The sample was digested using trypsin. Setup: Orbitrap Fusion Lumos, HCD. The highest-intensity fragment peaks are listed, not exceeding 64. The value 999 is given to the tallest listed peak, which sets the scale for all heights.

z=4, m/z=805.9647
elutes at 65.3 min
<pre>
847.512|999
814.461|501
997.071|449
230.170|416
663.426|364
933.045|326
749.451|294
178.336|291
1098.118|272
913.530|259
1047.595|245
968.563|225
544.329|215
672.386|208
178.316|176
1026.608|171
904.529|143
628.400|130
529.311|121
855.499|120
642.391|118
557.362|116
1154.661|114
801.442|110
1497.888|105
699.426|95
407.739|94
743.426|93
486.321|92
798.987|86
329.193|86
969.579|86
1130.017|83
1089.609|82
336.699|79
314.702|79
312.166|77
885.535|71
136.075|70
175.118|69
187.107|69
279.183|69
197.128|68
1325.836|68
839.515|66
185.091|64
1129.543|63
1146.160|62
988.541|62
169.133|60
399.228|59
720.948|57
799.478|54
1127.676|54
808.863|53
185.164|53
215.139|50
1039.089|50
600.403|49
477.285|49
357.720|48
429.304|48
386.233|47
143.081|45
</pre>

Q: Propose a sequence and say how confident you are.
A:
1. AAQK(+229.16)ADVLTTGAGNPVGDK(+229.16)LNVITVGPR	0.99

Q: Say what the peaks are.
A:
* 143.08 = b2+
* 169.13 = internal PV-CO
* 175.12 = y1+
* 197.13 = internal PV
* 215.14 = internal LT
* 230.17 = intact tag
* 312.17 = y3-NH3+
* 314.70 = b4++
* 329.19 = y3+
* 407.74 = b6++
* 429.30 = internal K(+229.16)A
* 486.32 = internal QK(+229.16)
* 529.31 = y5+
* 544.33 = internal K(+229.16)AD
* 557.36 = internal AQK(+229.16)
* 600.40 = a4+
* 628.40 = b4+
* 642.39 = y6+
* 663.43 = y10++
* 672.39 = internal QK(+229.16)AD
* 699.43 = b5+
* 720.95 = y11++
* 749.45 = y12++
* 798.99 = y13++
* 814.46 = b6+
* 839.52 = internal PVGDK(+229.16)L
* 847.51 = y14++
* 855.50 = y8+
* 885.54 = a7+
* 904.53 = y15++
* 913.53 = b7+
* 933.05 = y16++
* 968.56 = y17++
* 997.07 = y18++
* 1026.61 = b8+
* 1039.09 = y19-NH3++
* 1047.60 = y19++
* 1089.61 = y20-NH3++
* 1098.12 = y20++
* 1127.68 = b9+
* 1146.16 = y21-NH3++
* 1154.66 = y21++
* 1325.84 = y10+
* 1497.89 = y12+

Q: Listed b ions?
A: b2, b4, b5, b6, b7, b8 and b9.

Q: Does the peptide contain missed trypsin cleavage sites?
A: The missed-cleavage count is 2, with no cut after K4 and K19.

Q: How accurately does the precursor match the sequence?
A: The calculated value is m/z 805.9659, and the resulting error is -1.5 ppm.